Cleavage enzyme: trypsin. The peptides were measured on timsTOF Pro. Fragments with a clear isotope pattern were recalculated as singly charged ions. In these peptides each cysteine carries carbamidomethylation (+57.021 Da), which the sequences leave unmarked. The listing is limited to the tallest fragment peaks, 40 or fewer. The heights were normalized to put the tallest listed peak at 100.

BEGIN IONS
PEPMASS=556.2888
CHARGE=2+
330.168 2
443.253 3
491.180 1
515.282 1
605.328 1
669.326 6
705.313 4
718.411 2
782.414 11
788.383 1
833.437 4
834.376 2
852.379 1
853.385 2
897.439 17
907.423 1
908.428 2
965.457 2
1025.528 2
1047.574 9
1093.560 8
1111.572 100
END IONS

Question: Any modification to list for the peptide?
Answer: Yes. Reportable: hydroxyisobutyrylation on K1 and oxidation on M4.

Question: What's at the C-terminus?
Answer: Lysine, symbol K.

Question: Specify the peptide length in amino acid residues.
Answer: Length: 8 residues.

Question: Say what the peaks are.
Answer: 330.168 [b(2)]; 443.253 [b(3)]; 491.180 [DIM[Oxidation]D internal]; 605.328 [y(5)-64]; 669.326 [y(5)]; 705.313 [b(5)]; 718.411 [y(6)-64]; 782.414 [y(6)]; 788.383 [b(6)-64]; 833.437 [y(7)-64]; 834.376 [b(6)-18]; 852.379 [b(6)]; 897.439 [y(7)]; 965.457 [b(7)]; 1111.572 [prec]

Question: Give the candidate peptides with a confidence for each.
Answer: K[hydroxyisobutyryl]DIM[Oxidation]DFLK
Estimated probability: 0.90

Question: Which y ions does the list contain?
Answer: y5, y6 and y7.

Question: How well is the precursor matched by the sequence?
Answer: The theoretical value, m/z 556.2888, yields a relative error of 0.0 ppm.

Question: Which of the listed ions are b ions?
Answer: b2, b3, b5, b6 and b7.